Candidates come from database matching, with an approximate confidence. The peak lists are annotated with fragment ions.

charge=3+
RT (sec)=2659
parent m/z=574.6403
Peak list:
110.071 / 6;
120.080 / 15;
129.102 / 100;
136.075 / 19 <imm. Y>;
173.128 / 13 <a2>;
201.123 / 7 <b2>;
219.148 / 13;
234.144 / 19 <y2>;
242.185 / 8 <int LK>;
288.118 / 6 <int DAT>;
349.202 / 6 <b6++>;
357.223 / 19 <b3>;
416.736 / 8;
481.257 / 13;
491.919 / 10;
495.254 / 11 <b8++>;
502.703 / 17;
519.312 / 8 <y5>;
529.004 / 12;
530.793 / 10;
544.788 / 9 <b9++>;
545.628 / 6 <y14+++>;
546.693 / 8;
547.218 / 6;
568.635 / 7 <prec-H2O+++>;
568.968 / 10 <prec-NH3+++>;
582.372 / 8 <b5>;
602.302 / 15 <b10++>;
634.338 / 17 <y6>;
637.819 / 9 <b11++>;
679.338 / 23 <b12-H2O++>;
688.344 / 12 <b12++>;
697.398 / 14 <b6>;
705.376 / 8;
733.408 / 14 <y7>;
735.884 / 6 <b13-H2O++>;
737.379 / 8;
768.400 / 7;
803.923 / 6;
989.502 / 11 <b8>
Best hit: SLRPKDYEVDATLKS
Probability: 99%
Modified residues: none | Molecular formula: C75H124N20O26 | Calculated monoisotopic mass: 1720.8996 Da | Precursor mass error: -0.3 ppm | Explained intensity: 53% | Cleavages seen: 11 of 14 | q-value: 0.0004 | Organism: Homo sapiens | Precursor neutral mass: 1720.899 Da

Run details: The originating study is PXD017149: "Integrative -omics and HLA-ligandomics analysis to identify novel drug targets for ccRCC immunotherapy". The sample was taken from Homo sapiens. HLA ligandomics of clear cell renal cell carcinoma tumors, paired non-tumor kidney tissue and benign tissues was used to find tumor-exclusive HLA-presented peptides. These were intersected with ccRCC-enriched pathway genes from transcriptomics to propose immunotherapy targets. Recorded for this sample: material: tumor tissue; clinical group: clear cell renal cell carcinoma; extract: HLA class II peptides (Tü39 and L243 immunoprecipitation). The peptides under study were measured in the absence of a protease digestion step. MS instrument: LTQ Orbitrap | fragmentation: HCD.